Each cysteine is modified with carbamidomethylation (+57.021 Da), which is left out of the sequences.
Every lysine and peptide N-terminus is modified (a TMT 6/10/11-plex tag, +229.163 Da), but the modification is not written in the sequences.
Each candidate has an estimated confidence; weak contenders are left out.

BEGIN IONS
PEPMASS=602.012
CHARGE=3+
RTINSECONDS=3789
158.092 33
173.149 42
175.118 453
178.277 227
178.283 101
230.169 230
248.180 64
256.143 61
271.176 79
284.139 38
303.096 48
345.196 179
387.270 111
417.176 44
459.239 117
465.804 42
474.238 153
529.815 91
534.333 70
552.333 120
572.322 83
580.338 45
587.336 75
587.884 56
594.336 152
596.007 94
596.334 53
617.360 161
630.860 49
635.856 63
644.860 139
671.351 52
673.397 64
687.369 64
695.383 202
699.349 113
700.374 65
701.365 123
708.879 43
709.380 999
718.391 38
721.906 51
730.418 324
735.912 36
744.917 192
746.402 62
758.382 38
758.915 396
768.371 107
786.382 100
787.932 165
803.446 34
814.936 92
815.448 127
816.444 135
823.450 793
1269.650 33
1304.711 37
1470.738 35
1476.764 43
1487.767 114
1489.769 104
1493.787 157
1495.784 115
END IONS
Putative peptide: DNLEKETEVLR 99%
Modified residues: only the fixed ones
Matched intensity: 51%
Cleavages seen: 10 of 10
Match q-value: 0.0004
Precursor neutral mass: 1803.014 Da
Specificity: one end was not made by the enzyme
Peak annotations: 709.380 is b8^2 | 175.118 is y1 | 758.915 is b9^2 | 730.418 is y10^2 | 230.169 is cleaved tag | 345.196 is b1 | 617.360 is y5 | 594.336 is b6^2 | 644.860 is b7^2 | 701.365 is b4 | 552.333 is y7^2 | 459.239 is b2 | 387.270 is y3 | 596.007 is p-18^3 | 529.815 is b5^2 | 572.322 is b3 | 271.176 is y2-17 | 700.374 is b8-18^2 | 673.397 is y9^2 | 635.856 is b7-18^2 | 746.402 is y6 | 596.334 is p-17^3 | 721.906 is y10-17^2 | 158.092 is y1-17

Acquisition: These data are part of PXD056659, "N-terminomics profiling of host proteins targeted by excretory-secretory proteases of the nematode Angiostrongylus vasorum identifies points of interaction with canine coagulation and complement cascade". The study's record names Canis lupus familiaris and Angiostrongylus vasorum. Recorded for this sample: material: plasma (citrate); health: healthy; tmt channels: Angiostrongylus vasorum ESP-treated and PBS control, 5 dogs each; extract: post-polymer N-terminal peptides (TAILS). Enzyme used for proteolysis: trypsin. Spectra were recorded on Orbitrap Fusion Lumos using HCD fragmentation.